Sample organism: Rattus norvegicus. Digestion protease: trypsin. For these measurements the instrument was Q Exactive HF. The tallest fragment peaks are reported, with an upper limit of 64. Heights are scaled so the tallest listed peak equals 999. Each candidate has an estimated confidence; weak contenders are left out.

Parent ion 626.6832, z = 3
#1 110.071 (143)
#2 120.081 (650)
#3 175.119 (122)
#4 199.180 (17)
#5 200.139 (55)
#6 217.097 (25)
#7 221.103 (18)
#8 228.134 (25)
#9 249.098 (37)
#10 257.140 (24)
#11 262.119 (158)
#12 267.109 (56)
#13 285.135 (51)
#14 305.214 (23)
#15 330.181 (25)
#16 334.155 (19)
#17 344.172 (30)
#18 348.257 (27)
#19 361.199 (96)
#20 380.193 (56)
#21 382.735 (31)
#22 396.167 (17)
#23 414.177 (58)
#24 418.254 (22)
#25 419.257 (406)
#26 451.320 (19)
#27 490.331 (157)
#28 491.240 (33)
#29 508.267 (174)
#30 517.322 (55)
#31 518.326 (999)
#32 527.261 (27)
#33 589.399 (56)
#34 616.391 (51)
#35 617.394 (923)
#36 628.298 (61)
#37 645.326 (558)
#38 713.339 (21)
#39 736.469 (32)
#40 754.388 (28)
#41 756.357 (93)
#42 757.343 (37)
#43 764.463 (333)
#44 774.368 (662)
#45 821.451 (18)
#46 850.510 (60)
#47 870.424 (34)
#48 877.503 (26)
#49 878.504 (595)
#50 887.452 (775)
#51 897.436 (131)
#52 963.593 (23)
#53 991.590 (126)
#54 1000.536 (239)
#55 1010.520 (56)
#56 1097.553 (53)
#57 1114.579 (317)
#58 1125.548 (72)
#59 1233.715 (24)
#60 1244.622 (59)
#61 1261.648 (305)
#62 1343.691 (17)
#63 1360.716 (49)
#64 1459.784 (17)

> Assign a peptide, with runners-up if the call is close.
[TMTpro]-NVVFNIIEHFWR, probability 0.99

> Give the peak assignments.
b2 518.326 | b3 617.394 | y6 887.452 | y5 774.368 | Imm-F 120.081 | b5 878.504 | y4 645.326 | b1 419.257 | b4 764.463 | y8 1114.579 | y9 1261.648 | y7 1000.536 | y3 508.267 | int(FN) 262.119 | a2 490.331 | Imm-H 110.071 | b6 991.590 | y1 175.119 | y2 361.199 | y5-H2O 756.357 | y4-NH3 628.298 | a5 850.510 | y9-NH3 1244.622 | int(EHF) 414.177 | a3 589.399 | int(EH) 267.109 | int(IEH) 380.193 | int(NI-CO) 200.139 | y8-NH3 1097.553 | int(HF) 285.135 | y10 1360.716 | y5-NH3 757.343 | int(EH-H2O) 249.098 | y6-NH3 870.424 | y3-NH3 491.240 | a4 736.469 | y2-NH3 344.172 | int(IEHF) 527.261 | int(NI) 228.134 | int(HF-CO) 257.140 | b8 1233.715 | tag ion 305.214 | a6 963.593 | int(FW) 334.155 | int(EHF-H2O) 396.167 | y11 1459.784 | y10-NH3 1343.691

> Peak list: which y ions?
y1, y2, y3, y4, y5, y6, y7, y8, y9, y10 and y11.

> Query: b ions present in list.
b1, b2, b3, b4, b5, b6 and b8.